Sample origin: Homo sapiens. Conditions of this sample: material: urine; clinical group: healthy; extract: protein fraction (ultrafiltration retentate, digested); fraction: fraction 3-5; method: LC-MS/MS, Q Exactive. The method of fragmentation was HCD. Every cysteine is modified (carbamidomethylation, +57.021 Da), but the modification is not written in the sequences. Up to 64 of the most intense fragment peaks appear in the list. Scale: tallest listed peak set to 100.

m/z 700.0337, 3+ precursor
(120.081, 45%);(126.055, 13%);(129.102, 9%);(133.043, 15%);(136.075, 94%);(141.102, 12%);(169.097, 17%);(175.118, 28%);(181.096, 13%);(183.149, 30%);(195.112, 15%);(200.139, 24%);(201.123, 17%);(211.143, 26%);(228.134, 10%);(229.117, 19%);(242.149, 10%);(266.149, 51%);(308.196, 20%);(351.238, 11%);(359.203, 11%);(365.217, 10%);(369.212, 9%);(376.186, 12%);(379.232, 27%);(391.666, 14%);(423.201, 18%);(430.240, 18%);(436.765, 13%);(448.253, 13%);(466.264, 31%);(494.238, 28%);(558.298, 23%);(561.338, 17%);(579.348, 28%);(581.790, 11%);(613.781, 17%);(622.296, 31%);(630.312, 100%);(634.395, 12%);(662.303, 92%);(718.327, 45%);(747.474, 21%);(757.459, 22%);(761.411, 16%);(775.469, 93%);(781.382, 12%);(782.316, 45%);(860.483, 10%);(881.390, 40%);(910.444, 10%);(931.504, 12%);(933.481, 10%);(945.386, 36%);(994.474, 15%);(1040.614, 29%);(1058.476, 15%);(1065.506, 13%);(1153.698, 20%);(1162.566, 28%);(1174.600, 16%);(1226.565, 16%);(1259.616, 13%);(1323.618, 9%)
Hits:
1. LPPLGTPVPPALYCQATM[+15.9949]R - secure, 99%
Modified residues: oxidation on M18 | Share of listed intensity explained: 80% | Protein: Mucosal addressin cell adhesion molecule 1 (MADCAM1, Q13477) | Position in protein: 191-209 | Protein's organism: Homo sapiens | Observed mass: 2097.079 Da
Peak labels: 133.04 C(cam) immonium, 136.08 Y immonium, 141.10 internal-PA-CO, 169.10 internal-PA, 175.12 y1, 183.15 a2, 195.11 internal-PP, 211.14 b2, 266.15 internal-PPA, 308.20 b3, 359.20 y3-CH4SO, 365.22 internal-PPLG, 369.21 internal-PLGT, 379.23 internal-PPAL, 391.67 y6(2+), 423.20 y3, 430.24 y4-CH4SO, 466.26 internal-PPLGT, 494.24 y4, 558.30 y5-CH4SO, 561.34 b6-H2O, 579.35 b6, 613.78 y10(2+), 622.30 y5, 630.31 y11-CH4SO(2+), 662.30 y11(2+), 718.33 y6-CH4SO, 747.47 a8, 757.46 b8-H2O, 775.47 b8, 782.32 y6, 881.39 y7-CH4SO, 945.39 y7, 994.47 y8-CH4SO, 1040.61 b11, 1058.48 y8, 1065.51 y9-CH4SO, 1153.70 b12, 1162.57 y10-CH4SO, 1226.57 y10, 1259.62 y11-CH4SO, 1323.62 y11